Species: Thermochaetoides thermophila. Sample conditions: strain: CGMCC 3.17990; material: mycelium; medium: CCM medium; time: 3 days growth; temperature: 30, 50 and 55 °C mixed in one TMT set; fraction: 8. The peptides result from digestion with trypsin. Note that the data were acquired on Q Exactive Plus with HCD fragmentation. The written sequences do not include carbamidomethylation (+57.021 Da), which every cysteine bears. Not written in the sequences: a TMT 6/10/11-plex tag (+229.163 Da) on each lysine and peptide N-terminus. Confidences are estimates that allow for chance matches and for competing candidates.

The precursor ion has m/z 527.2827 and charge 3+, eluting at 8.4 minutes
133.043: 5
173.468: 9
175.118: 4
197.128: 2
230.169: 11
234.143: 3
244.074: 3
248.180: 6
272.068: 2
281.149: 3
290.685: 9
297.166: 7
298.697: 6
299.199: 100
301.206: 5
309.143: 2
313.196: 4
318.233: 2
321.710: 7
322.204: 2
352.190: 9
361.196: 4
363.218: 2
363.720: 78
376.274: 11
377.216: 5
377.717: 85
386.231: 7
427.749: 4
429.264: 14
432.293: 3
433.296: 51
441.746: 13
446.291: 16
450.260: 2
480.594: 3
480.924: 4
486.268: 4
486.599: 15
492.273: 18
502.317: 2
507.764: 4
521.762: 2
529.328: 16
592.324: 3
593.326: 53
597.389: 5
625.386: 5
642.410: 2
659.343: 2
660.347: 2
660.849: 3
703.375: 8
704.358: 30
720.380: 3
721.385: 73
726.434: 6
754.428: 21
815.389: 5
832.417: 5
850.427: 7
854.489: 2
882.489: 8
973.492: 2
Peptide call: AQYEEIAQRSR (prob. 0.85); another sequence or form (prob. 0.15)
Precursor mass error: -3.4 ppm | Matched intensity: 20% | Cleavages seen: 6 of 10 | Neutral mass: 1578.826 Da
Annotation: y1 +R = 175.118, b1 +A = 301.206, b2 +Q = 429.264, b3 +Y = 592.324, b4 +E = 721.385, b5 +E = 850.427, b10++ = 703.375, b4-NH3 = 704.358, b5-H2O = 832.417, cleaved tag = 230.169